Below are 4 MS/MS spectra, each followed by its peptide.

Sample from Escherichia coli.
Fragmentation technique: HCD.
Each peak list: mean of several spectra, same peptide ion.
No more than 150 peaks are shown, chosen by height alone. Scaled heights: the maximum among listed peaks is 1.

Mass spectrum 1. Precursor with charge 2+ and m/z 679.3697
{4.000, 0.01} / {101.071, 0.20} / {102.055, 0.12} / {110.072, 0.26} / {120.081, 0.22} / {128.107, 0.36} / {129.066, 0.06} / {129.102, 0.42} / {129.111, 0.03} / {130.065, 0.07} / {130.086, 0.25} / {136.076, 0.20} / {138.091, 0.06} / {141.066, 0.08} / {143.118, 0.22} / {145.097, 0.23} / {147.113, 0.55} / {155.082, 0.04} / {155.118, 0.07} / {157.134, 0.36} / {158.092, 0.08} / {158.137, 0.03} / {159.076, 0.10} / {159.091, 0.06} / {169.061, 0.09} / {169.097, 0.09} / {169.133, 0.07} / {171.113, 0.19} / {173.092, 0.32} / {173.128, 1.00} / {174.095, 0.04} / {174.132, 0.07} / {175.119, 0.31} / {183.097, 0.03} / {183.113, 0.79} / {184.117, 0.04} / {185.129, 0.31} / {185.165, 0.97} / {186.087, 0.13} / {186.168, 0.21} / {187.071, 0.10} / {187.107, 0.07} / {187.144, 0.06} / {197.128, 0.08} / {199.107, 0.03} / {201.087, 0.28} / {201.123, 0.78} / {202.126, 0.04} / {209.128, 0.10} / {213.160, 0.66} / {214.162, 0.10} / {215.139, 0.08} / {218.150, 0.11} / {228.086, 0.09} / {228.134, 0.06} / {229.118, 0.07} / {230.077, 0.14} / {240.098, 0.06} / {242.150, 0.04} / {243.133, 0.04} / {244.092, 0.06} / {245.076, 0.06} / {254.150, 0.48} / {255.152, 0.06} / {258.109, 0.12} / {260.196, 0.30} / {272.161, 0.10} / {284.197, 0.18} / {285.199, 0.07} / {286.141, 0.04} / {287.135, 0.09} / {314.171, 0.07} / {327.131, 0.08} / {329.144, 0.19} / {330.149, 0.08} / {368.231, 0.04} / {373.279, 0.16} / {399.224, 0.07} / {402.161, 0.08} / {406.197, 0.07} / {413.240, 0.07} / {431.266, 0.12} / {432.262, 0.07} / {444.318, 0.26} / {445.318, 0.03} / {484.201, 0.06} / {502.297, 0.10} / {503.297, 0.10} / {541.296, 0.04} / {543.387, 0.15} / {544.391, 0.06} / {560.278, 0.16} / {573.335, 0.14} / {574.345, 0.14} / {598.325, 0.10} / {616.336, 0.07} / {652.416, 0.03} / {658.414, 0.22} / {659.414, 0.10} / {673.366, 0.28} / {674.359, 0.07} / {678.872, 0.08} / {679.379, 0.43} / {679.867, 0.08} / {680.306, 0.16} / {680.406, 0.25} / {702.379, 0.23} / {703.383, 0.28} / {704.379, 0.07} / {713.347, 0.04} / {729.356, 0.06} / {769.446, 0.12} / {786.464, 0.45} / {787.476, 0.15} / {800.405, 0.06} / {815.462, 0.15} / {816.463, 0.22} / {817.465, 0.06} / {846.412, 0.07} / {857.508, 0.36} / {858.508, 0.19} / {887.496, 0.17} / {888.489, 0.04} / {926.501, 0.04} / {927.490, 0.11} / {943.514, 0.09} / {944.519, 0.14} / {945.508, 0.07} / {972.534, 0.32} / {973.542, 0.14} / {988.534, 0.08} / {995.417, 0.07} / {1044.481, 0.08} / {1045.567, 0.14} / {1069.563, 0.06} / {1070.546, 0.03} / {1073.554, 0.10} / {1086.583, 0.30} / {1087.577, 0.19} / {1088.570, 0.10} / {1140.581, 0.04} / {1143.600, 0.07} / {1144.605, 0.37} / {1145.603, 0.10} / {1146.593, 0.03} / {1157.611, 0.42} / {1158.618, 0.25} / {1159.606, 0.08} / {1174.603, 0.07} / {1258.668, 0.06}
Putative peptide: VTANDAQDVALLK, 99%
Elemental formula: C58H100N16O21 | Monoisotopic mass: 1356.7249 Da
Annotation:
* 173.128 = a2+
* 183.113 = b2-H2O+
* 201.123 = b2+
* 147.113 = y1+
* 254.150 = b3-H2O+
* 786.464 = y7+
* 679.379 = p++
* 129.102 = y1-H2O+
* 1157.611 = y11+
* 857.508 = y8+
* 972.534 = y9+
* 260.196 = y2+
* 1086.583 = y10+
* 444.318 = y4+
* 1158.618 = y11+ M+1
* 130.086 = y1-NH3+
* 658.414 = y6+
* 101.071 = Imm-Q
* 858.508 = y8+ M+1
* 1087.577 = y10+ M+1
* 284.197 = int VAL
* 373.279 = y3+
* 543.387 = y5+
* 787.476 = y7+ M+1
* 973.542 = y9+ M+1
* 769.446 = y7-NH3+
* 272.161 = b3+
* 1088.570 = y10+ M+2
* 659.414 = y6+ M+1
* 287.135 = int TAN
* 1159.606 = y11+ M+2
* 402.161 = int TAND
* 399.224 = int DVAL
* 174.132 = a2+ M+1
* 285.199 = int VAL M+1
* 255.152 = b3-H2O+ M+1
* 1258.668 = y12+
* 1069.563 = y10-NH3+
* 484.201 = b5-NH3+
* 544.391 = y5+ M+1
* 202.126 = b2+ M+1
* 286.141 = int DVA
* 1140.581 = y11-NH3+
* 184.117 = b2-H2O+ M+1
* 445.318 = y4+ M+1

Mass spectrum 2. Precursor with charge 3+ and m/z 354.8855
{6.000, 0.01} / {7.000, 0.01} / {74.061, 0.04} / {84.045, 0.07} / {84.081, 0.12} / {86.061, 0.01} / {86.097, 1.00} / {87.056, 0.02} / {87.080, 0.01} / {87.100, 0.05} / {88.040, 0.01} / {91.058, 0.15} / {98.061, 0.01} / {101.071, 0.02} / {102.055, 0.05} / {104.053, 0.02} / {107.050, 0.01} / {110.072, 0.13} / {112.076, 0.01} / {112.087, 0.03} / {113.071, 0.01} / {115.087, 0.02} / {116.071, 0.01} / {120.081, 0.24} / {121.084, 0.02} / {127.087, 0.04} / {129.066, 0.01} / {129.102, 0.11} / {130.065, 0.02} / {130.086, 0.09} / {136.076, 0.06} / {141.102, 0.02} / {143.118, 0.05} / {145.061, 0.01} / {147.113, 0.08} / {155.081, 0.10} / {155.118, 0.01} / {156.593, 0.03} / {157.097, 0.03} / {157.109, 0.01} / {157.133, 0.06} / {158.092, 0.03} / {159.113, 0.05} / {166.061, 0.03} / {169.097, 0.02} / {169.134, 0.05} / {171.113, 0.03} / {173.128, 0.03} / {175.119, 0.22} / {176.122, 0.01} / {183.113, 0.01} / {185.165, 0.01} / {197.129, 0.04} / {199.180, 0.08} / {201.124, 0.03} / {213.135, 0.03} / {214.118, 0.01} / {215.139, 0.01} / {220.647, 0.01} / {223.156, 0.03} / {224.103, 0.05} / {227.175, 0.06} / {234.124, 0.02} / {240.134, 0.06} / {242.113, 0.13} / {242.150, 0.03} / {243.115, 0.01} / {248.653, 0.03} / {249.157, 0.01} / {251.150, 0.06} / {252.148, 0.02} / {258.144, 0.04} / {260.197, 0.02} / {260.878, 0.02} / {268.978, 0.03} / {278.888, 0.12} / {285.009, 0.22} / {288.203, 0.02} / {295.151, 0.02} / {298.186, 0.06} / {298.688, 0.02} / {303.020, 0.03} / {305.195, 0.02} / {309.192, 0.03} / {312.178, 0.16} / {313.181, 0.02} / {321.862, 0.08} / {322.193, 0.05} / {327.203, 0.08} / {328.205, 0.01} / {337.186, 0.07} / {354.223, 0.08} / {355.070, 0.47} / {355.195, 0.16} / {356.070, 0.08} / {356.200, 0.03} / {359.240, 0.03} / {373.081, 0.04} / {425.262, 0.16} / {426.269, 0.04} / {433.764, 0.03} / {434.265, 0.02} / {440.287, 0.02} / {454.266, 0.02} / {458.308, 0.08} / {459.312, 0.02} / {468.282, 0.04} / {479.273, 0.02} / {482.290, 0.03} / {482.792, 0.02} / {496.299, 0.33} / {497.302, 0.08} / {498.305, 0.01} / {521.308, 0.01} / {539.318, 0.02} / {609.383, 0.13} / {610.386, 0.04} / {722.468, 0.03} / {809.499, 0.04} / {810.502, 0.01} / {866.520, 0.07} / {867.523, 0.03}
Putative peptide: VPGSLIALHR, 99%
Elemental formula: C48H83N15O12 | Monoisotopic mass: 1061.6346 Da
Annotation:
* 86.097 = Imm-L/I
* 496.299 = y4+
* 175.119 = y1+
* 312.178 = y2+
* 355.195 = int PGSL
* 425.262 = y3+
* 609.383 = y5+
* 110.072 = Imm-H
* 242.113 = int PGS
* 155.081 = int PG
* 199.180 = int LI-CO
* 497.302 = y4+ M+1
* 321.862 = y9+++
* 866.520 = y8+
* 240.134 = int GSL-H2O
* 251.150 = int LH
* 227.175 = int LI
* 169.134 = a2+
* 87.100 = Imm-L/I M+1
* 322.193 = int ALH
* 224.103 = int PGS-H2O
* 468.282 = int PGSLI
* 127.087 = int PG-CO
* 197.129 = b2+
* 426.269 = a5+
* 610.386 = y5+ M+1
* 258.144 = int GSL
* 809.499 = y7+
* 213.135 = y3++
* 173.128 = int SL-CO
* 156.593 = y2++
* 248.653 = y4++
* 201.124 = int SL
* 112.087 = Imm-R-NH3
* 433.764 = y8++
* 867.523 = y8+ M+1
* 356.200 = int PGSL M+1
* 482.290 = y9++
* 722.468 = y6+
* 223.156 = int LH-CO
* 158.092 = y1-NH3+
* 539.318 = int PGSLIA
* 295.151 = y2-NH3+
* 313.181 = y2+ M+1
* 305.195 = y5++
* 454.266 = b5+
* 479.273 = y4-NH3+
* 482.792 = y9++ M+1
* 434.265 = y8++ M+1
* 810.502 = y7+ M+1
* 249.157 = y4++ M+1
* 243.115 = int PGS M+1
* 157.109 = y1-H2O+
* 498.305 = y4+ M+2
* 176.122 = y1+ M+1
* 183.113 = int SL-H2O
* 145.061 = int GS

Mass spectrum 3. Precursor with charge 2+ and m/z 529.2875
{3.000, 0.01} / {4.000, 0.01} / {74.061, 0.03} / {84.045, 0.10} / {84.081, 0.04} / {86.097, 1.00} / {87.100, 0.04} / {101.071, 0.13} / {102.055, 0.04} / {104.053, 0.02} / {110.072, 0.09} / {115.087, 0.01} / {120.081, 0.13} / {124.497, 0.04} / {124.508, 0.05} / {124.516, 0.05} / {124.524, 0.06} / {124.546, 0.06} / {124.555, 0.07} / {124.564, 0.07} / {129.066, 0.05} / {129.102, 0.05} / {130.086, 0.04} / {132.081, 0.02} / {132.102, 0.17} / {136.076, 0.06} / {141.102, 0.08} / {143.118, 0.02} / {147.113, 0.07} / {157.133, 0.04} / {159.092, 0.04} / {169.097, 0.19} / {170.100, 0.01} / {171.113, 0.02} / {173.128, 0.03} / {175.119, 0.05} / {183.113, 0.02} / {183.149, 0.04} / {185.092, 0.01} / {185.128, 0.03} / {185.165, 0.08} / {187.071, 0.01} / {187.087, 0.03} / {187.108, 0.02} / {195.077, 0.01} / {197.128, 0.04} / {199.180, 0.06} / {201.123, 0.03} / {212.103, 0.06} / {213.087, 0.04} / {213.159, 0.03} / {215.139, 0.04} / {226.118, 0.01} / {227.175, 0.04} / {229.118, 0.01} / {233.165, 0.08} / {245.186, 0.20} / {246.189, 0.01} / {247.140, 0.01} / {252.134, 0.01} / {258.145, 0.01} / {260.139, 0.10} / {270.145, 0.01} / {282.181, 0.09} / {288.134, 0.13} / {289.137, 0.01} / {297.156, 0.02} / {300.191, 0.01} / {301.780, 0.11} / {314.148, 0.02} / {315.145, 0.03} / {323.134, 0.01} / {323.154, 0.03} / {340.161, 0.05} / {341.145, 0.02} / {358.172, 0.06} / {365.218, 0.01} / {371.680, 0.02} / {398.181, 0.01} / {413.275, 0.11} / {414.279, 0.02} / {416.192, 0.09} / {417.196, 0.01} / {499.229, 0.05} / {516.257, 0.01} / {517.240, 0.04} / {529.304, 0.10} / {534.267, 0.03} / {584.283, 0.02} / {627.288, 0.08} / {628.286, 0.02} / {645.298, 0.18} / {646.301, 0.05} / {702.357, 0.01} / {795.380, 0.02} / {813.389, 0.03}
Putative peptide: TWQTQPALL, 99%
Elemental formula: C49H76N12O14 | Monoisotopic mass: 1056.5604 Da
Annotation:
* 86.097 = Imm-L/I
* 245.186 = y2+
* 169.097 = int PA
* 645.298 = b5+
* 132.102 = y1+
* 101.071 = Imm-Q
* 288.134 = b2+
* 413.275 = y4+
* 260.139 = a2+
* 84.045 = Imm-Q-NH3
* 282.181 = int PAL
* 416.192 = b3+
* 627.288 = b5-H2O+
* 141.102 = int PA-CO
* 358.172 = int QTQ
* 499.229 = b4-H2O+
* 340.161 = int QTQ-H2O
* 646.301 = b5+ M+1
* 87.100 = Imm-L/I M+1
* 517.240 = b4+
* 159.092 = Imm-W
* 227.175 = y2-H2O+
* 157.133 = int AL-CO
* 185.128 = int AL
* 74.061 = a1+
* 813.389 = b7+
* 315.145 = int WQ
* 795.380 = b7-H2O+
* 628.286 = b5-H2O+ M+1
* 297.156 = int QPA
* 414.279 = y4+ M+1
* 417.196 = b3+ M+1
* 246.189 = y2+ M+1
* 289.137 = b2+ M+1
* 226.118 = int QP
* 398.181 = b3-H2O+
* 170.100 = int PA M+1

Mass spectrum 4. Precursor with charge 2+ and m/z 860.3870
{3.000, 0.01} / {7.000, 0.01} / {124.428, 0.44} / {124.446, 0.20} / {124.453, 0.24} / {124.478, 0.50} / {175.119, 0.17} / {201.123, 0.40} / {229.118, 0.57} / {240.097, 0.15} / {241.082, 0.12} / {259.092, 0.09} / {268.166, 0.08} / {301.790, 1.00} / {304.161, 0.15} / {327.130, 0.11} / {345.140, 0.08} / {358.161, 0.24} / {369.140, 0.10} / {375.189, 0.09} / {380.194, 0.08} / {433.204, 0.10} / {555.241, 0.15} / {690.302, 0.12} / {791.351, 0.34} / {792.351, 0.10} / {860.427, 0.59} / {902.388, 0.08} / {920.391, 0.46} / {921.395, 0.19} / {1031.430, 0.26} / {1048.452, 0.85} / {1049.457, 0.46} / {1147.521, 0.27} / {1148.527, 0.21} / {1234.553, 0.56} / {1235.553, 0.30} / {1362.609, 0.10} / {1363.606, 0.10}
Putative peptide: VEEQSVQETEQEER, 99%
Elemental formula: C68H110N20O32 | Monoisotopic mass: 1718.7595 Da
Annotation:
* 1048.452 = y8+
* 229.118 = b2+
* 1234.553 = y10+
* 920.391 = y7+
* 1049.457 = y8+ M+1
* 201.123 = a2+
* 791.351 = y6+
* 1235.553 = y10+ M+1
* 1147.521 = y9+
* 1031.430 = y8-NH3+
* 358.161 = b3+
* 1148.527 = y9+ M+1
* 921.395 = y7+ M+1
* 175.119 = y1+
* 304.161 = y2+
* 555.241 = b5-H2O+
* 690.302 = y5+
* 241.082 = int EE-H2O
* 327.130 = int EQS-H2O
* 433.204 = y3+
* 1362.609 = y11+
* 792.351 = y6+ M+1
* 1363.606 = y11+ M+1
* 259.092 = int EE
* 902.388 = y7-H2O+
* 345.140 = int EQS